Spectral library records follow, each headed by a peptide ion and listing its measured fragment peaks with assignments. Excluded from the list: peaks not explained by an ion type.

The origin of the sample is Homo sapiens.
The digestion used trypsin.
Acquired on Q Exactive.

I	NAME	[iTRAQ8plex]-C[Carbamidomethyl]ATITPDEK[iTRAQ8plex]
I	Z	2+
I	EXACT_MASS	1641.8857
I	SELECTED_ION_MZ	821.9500
"peak_mz","int %","label"
"437.2456","23","a1"
"451.3159","84","y1"
"465.2396","100","b1"
"536.2754","53","b2"
"562.3491","20","y2-H2O"
"580.3574","68","y2"
"619.3134","61","b3-H2O"
"637.3233","70","b3"
"732.3971","32","b4-H2O"
"750.4081","51","b4"
"792.4364","86","y4"
"833.4470","42","b5-H2O"
"851.4499","44","b5"
"893.4872","36","y5"
Conf.: 99%

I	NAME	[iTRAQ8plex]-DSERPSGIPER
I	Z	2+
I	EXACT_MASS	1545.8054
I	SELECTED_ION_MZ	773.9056
"peak_mz","int %","label"
"112.0871","12","immonium R-NH3"
"157.1086","5","y1-H2O"
"158.0925","14","y1-NH3"
"175.1189","100","y1"
"384.1875","22","y3-NH3"
"401.2140","18","y3"
"420.2362","41","b1"
"456.2572","8","y8++"
"564.2936","49","y10++"
"636.3094","12","b3"
"755.4050","36","y7"
"764.9043","17","parent-H2O++"
"765.3930","47","parent-NH3++"
"1110.5509","8","y10-NH3"
"1146.5947","9","b8"
"1372.7002","16","b10"
Conf.: 99%